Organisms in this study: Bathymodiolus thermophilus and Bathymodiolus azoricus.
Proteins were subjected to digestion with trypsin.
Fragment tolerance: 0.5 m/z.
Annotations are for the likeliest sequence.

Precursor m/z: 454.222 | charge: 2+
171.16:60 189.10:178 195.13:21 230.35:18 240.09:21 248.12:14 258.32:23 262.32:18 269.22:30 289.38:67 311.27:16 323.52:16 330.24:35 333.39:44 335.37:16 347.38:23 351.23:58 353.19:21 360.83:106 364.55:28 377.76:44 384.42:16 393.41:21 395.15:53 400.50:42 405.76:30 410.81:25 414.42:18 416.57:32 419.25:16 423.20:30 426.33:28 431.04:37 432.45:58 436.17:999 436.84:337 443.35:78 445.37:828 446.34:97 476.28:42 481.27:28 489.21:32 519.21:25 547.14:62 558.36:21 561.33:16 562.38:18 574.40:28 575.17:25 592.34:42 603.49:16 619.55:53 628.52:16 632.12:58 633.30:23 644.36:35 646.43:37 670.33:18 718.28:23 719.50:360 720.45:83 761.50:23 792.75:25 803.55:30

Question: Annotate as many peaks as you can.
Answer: y3 (333.39), y4 (432.45), y7 (719.50), b2 (189.10), b4 (347.38), b5 (476.28), b7 (646.43), b8 (761.50), y8-NH3 (803.55), b2-H2O (171.16), b3-H2O (258.32), precursor-H2O²⁺ (445.37), y7 isotope (720.45)

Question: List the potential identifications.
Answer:
- STSAEVADK: confident, 99%

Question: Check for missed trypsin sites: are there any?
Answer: No missed sites.

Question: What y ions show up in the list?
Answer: y3, y4 and y7.

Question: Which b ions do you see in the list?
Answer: b2, b4, b5, b7 and b8.

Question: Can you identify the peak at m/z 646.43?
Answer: At m/z 646.43 the ion is b7, which denotes the first 7 residues (STSAEVA), charge 1+.